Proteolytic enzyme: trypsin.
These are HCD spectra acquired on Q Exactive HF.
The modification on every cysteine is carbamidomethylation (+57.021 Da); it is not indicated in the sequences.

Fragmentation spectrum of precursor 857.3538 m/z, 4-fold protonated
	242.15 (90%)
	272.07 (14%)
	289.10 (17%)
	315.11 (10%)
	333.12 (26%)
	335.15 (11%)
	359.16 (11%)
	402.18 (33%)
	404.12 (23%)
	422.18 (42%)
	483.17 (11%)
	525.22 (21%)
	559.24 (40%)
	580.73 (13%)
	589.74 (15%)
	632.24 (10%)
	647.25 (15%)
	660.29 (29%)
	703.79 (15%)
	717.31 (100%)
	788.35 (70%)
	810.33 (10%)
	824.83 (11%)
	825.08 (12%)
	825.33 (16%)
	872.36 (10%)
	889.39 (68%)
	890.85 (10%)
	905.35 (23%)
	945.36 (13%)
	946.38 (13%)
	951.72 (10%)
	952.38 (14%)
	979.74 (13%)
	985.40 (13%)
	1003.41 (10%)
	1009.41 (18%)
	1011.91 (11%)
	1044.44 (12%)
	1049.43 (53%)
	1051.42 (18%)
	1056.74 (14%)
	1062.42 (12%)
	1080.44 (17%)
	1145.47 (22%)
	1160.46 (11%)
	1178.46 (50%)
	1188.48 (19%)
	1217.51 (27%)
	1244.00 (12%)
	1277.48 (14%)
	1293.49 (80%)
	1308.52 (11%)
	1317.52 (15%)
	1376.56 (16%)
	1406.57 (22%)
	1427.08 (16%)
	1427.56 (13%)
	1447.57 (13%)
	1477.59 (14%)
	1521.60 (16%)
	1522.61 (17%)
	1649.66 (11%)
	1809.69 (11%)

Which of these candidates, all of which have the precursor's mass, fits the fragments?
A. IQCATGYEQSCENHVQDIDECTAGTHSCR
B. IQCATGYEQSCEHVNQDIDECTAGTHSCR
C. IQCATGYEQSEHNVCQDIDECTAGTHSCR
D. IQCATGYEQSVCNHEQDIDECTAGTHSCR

The answer is C.

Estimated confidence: 0.99
Explained peaks: 242.15 -> b2 | 289.10 -> internal QC | 315.11 -> internal CAT-18 | 333.12 -> internal CAT | 335.15 -> y2 | 359.16 -> y6^2+ | 402.18 -> b3 | 404.12 -> internal CQD | 422.18 -> y3 | 525.22 -> y9^2+ | 559.24 -> y4 | 580.73 -> y10-18^2+ | 589.74 -> y10^2+ | 647.25 -> y11^2+ | 660.29 -> y5 | 703.79 -> y12^2+ | 717.31 -> y6 | 788.35 -> y7 | 825.33 -> y14^2+ | 872.36 -> y8-17 | 889.39 -> y8 | 905.35 -> y15^2+ | 946.38 -> y16-17^2+ | 951.72 -> y24^3+ | 985.40 -> y25^3+ | 1003.41 -> y17-17^2+ | 1011.91 -> y17^2+ | 1049.43 -> y9 | 1062.42 -> y27^3+ | 1080.44 -> y18^2+ | 1160.46 -> y10-18 | 1178.46 -> y10 | 1188.48 -> y20^2+ | 1244.00 -> y21-17^2+ | 1293.49 -> y11 | 1308.52 -> y22-17^2+ | 1406.57 -> y12 | 1427.08 -> y24^2+ | 1477.59 -> y25^2+ | 1521.60 -> y13 | 1522.61 -> y13 iso1 | 1649.66 -> y14 | 1809.69 -> y15